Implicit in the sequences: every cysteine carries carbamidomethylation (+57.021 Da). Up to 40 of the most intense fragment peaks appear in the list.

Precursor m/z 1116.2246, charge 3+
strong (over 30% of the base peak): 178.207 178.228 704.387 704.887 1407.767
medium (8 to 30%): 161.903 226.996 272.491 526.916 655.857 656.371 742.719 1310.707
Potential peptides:
1) VHTAM[Oxidation]QTGRTEDDLVPTAPSLGTK[GG]EGYLTK	long shot
2) VHTAM[Oxidation]QTGRTEDDLVPTAPSLGTKEGYLTK[GG]	long shot
Observed mass: 3345.652 Da
Assignments for the leading candidate:
- y11 2+, 655.857
- y12 2+, 704.387
- y12 2+ 13C, 704.887
- y11, 1310.707
- y12, 1407.767

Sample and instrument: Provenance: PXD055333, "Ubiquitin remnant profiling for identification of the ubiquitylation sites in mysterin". Species of origin: Homo sapiens. Conditions of this sample: strain: HEK293T; material: cells; genotype: mysterin wild type overexpression; extract: K-ε-GG ubiquitin remnant peptide enrichment. The digest was prepared with trypsin. Setup: Orbitrap Fusion Lumos, HCD.